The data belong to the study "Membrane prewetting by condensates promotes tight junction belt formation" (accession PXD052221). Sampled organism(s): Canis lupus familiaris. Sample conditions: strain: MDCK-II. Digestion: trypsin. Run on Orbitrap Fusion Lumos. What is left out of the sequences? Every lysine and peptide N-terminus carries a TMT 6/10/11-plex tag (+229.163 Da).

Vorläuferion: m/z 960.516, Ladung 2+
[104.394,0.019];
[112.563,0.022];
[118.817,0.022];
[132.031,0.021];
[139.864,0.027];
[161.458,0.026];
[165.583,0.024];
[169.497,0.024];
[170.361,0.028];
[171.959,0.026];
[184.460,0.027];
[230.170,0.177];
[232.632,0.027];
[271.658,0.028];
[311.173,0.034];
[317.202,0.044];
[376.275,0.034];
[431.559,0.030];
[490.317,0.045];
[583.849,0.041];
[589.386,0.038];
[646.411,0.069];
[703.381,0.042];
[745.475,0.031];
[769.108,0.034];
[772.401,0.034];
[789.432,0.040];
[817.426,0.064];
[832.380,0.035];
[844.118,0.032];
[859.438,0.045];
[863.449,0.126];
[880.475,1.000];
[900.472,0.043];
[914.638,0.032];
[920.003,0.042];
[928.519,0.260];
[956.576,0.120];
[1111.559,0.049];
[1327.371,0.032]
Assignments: y_1 +K = 376.275, y_2 +N = 490.317, y_3 +V = 589.386, y_4 +G = 646.411, y_5 +V = 745.475, y_7 +PN = 956.576, b_1 +S = 317.202, b_5 = 703.381, b_6 +N = 817.426, b_9-CH4SO = 1111.559, a_6 = 789.432, parent-CH4SO 2+ = 928.519, tag ion = 230.170
Call: SGSLENM[+15.9949]PNVGVNK (secure, 99%)
Monoisotopic mass: 1919.0188 Da | Cleavages seen: 9 of 13 | Protein: Biliverdin reductase A (BLVRA, A0A8P0S972) | Protein positions: 364-377 | Species: Canis lupus | Neutral mass: 1919.017 Da | Residues whose order the peaks leave open: G2-E5, P8-N9